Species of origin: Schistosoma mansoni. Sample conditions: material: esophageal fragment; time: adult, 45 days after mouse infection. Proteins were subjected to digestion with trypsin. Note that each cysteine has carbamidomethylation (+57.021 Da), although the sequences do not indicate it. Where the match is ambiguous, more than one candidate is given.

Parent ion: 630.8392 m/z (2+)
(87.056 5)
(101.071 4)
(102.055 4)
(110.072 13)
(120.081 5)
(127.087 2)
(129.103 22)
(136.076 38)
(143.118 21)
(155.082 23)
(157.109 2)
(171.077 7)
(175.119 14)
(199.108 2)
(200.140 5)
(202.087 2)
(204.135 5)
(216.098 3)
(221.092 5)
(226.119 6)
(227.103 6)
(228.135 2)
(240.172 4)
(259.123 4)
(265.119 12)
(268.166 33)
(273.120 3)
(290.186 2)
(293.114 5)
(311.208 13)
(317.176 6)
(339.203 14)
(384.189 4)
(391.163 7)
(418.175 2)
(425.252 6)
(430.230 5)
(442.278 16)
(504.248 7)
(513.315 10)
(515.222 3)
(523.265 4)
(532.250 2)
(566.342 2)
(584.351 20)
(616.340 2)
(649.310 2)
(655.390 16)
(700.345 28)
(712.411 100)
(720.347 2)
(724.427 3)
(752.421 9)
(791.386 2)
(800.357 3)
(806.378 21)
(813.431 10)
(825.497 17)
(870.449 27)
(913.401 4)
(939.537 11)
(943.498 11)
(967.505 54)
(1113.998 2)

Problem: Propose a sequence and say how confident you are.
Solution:
#1 YGTNLGAAAPLGR, confident, 99%

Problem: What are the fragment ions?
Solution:
ion	m/z
Imm-N	87.06
Imm-Y	136.08
y1-H2O	157.11
y1	175.12
b2	221.09
int. PLG	268.17
int. GTN	273.12
int. APLG	339.20
b4-H2O	418.18
y4-NH3	425.25
y4	442.28
y5	513.32
y6	584.35
y7	655.39
y8	712.41
y9	825.50
y10	939.54

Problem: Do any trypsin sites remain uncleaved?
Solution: No missed sites.

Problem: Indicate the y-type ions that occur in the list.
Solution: y1, y4, y5, y6, y7, y8, y9 and y10.

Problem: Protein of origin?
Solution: Nonsense-mediated mRNA decay protein 1 (Rent1),putative (A0A3Q0KGP9), residues 1093 to 1105; it is shared, with other genes numbering 1.